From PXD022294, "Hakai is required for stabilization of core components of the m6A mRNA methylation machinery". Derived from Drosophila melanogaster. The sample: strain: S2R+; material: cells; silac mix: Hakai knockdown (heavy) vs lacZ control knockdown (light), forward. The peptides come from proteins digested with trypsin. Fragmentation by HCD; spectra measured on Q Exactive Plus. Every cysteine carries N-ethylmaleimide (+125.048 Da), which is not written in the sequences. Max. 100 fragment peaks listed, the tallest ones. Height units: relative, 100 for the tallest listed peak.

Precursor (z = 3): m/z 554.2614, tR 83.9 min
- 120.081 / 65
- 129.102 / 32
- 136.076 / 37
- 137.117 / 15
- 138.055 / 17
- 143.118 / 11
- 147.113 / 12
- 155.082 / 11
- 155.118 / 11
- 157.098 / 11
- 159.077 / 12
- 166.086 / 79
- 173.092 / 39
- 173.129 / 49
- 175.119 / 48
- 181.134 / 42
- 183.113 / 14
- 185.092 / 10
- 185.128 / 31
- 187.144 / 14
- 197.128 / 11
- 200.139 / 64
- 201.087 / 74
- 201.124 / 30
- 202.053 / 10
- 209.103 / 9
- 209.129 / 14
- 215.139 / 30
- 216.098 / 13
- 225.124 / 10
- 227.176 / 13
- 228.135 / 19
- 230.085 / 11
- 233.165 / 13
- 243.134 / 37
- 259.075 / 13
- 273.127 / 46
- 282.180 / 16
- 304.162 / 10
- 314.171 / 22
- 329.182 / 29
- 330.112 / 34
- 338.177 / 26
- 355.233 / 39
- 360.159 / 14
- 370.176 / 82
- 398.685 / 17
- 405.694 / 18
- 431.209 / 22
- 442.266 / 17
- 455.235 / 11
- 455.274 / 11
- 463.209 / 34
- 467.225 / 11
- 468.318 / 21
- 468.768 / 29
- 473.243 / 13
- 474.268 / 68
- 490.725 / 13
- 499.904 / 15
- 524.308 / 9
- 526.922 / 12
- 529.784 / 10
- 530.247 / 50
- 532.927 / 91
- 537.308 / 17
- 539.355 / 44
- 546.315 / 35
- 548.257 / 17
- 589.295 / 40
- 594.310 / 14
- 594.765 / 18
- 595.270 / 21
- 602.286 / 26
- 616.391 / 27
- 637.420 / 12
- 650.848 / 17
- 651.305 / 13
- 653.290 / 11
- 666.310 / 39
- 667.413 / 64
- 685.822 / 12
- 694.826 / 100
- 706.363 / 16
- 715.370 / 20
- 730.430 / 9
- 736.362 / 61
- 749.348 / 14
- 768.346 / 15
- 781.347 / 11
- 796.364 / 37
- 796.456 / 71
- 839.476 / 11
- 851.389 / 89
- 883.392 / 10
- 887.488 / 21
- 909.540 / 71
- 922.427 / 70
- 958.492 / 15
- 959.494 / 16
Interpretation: [Delta:H(2)C(2)]-VM[Oxidation]SIEHADFDGIER (0.85)
Share of listed intensity explained: 38%
Protein match: T-complex protein 1 subunit beta (CCT2, Q9W392)
Location: 309-322
Taxon: Drosophila melanogaster
Observed mass: 1659.762 Da
Matched peaks:
imm. F	120.08
y1	175.12
y3²⁺	209.13
b2	273.13
y2	304.16
b3	360.16
b6²⁺	370.18
b7²⁺	405.69
b4-H2O	455.24
b8²⁺	463.21
internal-SIEH	467.23
b4	473.24
y4	474.27
y9²⁺	530.25
p-CH4SO³⁺	532.93
p-H2O³⁺	548.26
y5	589.30
y10²⁺	594.77
y10²⁺ isotope	595.27
b5	602.29
y11²⁺	651.31
y12-H2O²⁺	685.82
y12²⁺	694.83
y6	736.36
y13²⁺	768.35
y7	851.39
y8	922.43